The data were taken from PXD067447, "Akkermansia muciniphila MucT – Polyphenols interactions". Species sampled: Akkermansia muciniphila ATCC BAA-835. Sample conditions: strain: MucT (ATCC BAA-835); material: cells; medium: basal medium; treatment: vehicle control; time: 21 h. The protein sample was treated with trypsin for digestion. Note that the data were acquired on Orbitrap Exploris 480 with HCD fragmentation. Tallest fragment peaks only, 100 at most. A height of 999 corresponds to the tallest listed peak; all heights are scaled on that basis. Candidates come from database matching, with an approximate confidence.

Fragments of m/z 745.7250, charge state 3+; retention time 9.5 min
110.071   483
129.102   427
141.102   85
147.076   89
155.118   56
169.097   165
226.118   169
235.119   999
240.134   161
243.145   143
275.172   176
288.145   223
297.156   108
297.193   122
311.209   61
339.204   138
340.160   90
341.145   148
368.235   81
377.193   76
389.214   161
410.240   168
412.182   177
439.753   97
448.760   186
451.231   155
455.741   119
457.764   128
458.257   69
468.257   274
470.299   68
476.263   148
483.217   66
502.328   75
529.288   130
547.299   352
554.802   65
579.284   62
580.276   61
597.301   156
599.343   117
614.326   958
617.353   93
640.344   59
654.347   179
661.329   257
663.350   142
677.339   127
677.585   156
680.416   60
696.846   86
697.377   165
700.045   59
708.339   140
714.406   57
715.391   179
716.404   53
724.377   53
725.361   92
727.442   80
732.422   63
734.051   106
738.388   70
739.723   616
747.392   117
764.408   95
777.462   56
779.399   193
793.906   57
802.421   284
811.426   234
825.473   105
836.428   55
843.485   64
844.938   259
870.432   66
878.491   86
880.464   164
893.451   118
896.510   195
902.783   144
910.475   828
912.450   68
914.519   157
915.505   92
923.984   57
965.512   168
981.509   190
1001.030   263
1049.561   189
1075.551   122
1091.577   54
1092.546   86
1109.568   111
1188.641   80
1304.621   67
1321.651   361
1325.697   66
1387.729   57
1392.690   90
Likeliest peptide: HPAAVAPAKAPDQAPAQPQNKQ
Match confidence: 99%
Explained intensity: 78%; Bond coverage: 17 of 21; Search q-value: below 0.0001; Taxon: Akkermansia muciniphila; Measured neutral mass: 2234.153 Da
Ion assignments:
110.07 → immonium H
141.10 → internal PA-CO
147.08 → y1
169.10 → internal PA
226.12 → internal QP
235.12 → b2
240.13 → internal PAA
243.15 → internal NK
275.17 → y2
288.15 → b3-H2O
297.16 → internal QAP
297.19 → internal PAK
339.20 → internal PAAV
340.16 → internal PQN
341.15 → internal PDQ
377.19 → b4
389.21 → y3
410.24 → internal PAAVA
412.18 → internal APDQ
448.76 → b10-H2O^2+
455.74 → y8^2+
457.76 → b10^2+
468.26 → internal PQNK
476.26 → b5
529.29 → b6-H2O
547.30 → b6
554.80 → b12-H2O^2+
580.28 → internal PDQAPA
597.30 → y5-NH3
614.33 → y5
654.35 → b14-H2O^2+
661.33 → y12^2+
663.35 → b14^2+
696.85 → y13^2+
697.38 → b8-H2O
700.05 → y21^3+
715.39 → b8
725.36 → y6-NH3
738.39 → b16-H2O^2+
739.72 → prec-H2O^3+
747.39 → b16^2+
802.42 → b17-H2O^2+
811.43 → b17^2+
825.47 → b9-H2O
836.43 → y16-NH3^2+
843.49 → b9
844.94 → y16^2+
880.46 → y17^2+
893.45 → y8-NH3
896.51 → b10-H2O
910.48 → y8
914.52 → b10
923.98 → b19^2+
965.51 → y19^2+
981.51 → y9
1001.03 → y20^2+
1049.56 → y21^2+
1092.55 → y10-NH3
1109.57 → y10
1304.62 → y12-NH3
1321.65 → y12
1325.70 → b14
1392.69 → y13